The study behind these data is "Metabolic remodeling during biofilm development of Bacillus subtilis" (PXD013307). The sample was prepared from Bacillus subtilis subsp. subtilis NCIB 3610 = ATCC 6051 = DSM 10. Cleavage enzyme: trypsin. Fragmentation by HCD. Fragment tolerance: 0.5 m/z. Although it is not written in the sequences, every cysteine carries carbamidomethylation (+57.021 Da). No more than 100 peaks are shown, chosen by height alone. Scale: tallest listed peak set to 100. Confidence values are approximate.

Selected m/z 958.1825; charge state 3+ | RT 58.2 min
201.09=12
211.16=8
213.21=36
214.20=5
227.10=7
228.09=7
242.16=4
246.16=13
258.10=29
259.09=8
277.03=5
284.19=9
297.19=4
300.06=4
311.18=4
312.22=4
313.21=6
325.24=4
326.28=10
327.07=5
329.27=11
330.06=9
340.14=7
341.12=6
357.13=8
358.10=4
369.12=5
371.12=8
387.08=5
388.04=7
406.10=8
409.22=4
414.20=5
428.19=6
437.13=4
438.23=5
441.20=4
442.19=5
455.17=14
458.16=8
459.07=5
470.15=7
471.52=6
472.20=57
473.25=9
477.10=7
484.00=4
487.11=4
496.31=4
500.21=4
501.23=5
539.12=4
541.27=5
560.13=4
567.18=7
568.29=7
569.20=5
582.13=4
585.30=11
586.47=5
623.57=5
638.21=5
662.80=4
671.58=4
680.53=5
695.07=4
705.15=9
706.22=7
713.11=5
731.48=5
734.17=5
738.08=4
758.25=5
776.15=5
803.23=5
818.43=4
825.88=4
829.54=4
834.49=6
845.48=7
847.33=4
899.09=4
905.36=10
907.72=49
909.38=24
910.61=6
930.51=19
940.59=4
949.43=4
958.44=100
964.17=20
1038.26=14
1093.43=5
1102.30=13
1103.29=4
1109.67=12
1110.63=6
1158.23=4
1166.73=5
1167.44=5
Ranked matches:
* IVAGEAEEFLPLEDLHAEPVKLPEVK 99%
Calculated mass: 2871.5270 Da
Explained intensity: 34%
Backbone bonds with an ion: 13 of 25
Protein match: 2,3-dihydroxybenzoate-AMP ligase (dhbE, P40871)
Location: 155-180
Organism: Bacillus subtilis
Cleavage: one end was not made by the enzyme
Peak labels: 213.21 = b2, 246.16 = y2, 284.19 = b3, 313.21 = a4, 357.13 = y3-H2O or y6++, 442.19 = a5, 455.17 = y4-NH3 or y8++, 470.15 = b5, 472.20 = y4, 473.25 = y4 isotope, 541.27 = b6, 568.29 = y5-NH3, 585.30 = y5, 586.47 = y5 isotope, 680.53 = y12++, 738.08 = y13++, 907.72 = y16++, 964.17 = y17++, 1102.30 = y19++, 1109.67 = y10, 1110.63 = y10 isotope, 1166.73 = y20++